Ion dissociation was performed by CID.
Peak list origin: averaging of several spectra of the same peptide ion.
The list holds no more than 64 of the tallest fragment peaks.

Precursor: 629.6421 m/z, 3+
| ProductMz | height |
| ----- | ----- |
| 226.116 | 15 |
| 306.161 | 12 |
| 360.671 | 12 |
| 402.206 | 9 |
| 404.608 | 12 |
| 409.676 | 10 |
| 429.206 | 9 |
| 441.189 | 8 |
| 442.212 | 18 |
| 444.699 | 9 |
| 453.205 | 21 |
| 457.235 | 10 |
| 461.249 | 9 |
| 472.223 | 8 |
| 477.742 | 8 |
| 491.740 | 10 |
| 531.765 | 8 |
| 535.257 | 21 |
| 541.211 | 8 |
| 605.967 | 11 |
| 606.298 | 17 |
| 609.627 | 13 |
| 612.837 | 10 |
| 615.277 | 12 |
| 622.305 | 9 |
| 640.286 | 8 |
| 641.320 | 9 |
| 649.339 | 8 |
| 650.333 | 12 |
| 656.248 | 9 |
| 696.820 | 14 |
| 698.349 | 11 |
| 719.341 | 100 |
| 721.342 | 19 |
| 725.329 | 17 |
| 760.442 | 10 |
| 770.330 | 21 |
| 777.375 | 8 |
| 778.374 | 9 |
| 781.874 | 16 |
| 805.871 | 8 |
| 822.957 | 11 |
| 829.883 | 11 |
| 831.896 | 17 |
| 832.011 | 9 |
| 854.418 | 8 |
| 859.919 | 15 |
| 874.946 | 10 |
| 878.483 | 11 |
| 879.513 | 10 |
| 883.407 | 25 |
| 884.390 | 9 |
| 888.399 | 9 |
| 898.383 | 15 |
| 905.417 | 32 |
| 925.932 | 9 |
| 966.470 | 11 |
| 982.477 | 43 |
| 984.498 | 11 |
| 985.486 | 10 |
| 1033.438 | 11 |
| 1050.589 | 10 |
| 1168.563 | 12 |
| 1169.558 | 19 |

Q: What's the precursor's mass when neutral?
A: Subtract 1.00728 from the m/z and multiply the result by 3: 1885.904 Da.

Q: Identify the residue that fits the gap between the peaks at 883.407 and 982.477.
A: Here the gap is 99.070, a match for valine (V) with its residue mass of 99.068.

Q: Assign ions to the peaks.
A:
  535.26 y4
  719.34 y6 +PS
  905.42 y7 +W
  453.21 y7++
  777.38 y13++
  770.33 b6
  883.41 b7 +L
  442.21 b7++
  982.48 b8 +V
  491.74 b8++
  1168.56 b9 +W
  888.40 y7-NH3
  444.70 y7-NH3++
  306.16 a2

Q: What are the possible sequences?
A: WFANHNLVWPSLSC(cam)R - near certain

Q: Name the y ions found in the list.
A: y4, y6, y7 and y13.

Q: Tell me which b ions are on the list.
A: b6, b7, b8 and b9.

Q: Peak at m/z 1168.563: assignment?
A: m/z 1168.563 is due to b9, that is, the first 9 residues (WFANHNLVW), charge 1+.